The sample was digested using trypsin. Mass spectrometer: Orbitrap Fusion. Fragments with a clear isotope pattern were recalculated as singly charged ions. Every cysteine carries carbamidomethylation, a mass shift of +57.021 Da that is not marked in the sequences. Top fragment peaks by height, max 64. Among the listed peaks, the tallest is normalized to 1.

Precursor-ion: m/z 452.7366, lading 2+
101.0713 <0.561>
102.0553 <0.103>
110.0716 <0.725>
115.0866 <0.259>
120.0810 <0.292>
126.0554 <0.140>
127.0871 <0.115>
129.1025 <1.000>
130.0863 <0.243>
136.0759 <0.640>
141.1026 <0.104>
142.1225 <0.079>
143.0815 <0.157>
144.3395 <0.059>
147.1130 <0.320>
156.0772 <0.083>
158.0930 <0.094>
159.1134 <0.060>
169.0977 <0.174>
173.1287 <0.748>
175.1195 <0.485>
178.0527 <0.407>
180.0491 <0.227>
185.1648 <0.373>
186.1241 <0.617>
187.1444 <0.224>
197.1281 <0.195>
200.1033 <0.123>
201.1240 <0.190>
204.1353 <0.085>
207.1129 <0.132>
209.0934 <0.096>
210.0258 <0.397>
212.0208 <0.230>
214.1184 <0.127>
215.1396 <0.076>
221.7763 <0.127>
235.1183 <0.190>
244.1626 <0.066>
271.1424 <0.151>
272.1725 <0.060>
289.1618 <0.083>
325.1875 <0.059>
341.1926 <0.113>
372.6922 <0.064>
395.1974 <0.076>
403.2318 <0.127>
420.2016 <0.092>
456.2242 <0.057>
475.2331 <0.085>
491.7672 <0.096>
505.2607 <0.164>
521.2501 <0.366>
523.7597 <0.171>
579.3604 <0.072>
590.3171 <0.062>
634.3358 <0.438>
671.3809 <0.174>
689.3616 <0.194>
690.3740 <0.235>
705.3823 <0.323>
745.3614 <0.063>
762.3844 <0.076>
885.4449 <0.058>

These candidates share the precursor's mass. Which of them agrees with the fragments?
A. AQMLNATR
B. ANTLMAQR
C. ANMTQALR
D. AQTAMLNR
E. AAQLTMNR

E, which is AAQLTMNR. Ion types: b and y; matched: 3 for A, 2 for B, 1 for C, 4 for D and 8 for E.

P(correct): 99%
Peaks accounted for:
imm. Q	101.07
a2	115.09
b2	143.08
y1-NH3	158.09
y1	175.12
b3	271.14
y2	289.16
y6-H2O++	372.69
y3	420.20
y4	521.25
y5	634.34
y6-NH3	745.36
y6	762.38